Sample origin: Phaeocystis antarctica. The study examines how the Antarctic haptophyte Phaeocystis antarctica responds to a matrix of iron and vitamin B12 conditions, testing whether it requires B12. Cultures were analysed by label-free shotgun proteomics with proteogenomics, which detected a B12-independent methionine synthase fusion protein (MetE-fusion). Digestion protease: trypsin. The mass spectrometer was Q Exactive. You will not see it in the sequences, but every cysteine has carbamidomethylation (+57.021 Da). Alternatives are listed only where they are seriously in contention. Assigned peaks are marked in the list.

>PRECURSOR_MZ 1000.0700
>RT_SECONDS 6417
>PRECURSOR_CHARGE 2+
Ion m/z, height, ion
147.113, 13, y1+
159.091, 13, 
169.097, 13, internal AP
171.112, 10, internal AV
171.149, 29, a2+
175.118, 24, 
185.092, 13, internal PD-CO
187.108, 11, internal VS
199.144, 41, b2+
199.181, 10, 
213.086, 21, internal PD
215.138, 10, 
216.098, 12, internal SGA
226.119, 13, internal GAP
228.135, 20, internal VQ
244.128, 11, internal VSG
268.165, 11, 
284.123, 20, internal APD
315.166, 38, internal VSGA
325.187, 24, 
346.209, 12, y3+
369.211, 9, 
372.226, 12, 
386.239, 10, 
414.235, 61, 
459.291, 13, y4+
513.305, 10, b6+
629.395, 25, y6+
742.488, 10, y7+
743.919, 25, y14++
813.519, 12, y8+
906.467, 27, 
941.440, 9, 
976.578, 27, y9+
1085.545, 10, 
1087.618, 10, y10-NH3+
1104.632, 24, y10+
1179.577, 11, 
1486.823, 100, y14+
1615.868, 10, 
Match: VVVSGAPDAVQYALGLIAQK [99%]
Mods: none
Chemical formula: C91H151N23O27
Monoisotopic mass: 1998.1150 Da
Precursor error: +5.2 ppm
Share of listed intensity explained: 68%
Cleavages seen: 10 of 19
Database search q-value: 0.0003
Protein match: K Homology domain-containing protein (PANT1444_LOCUS4933, A0A7S0EB33)
Location: 100-119
Species: Phaeocystis antarctica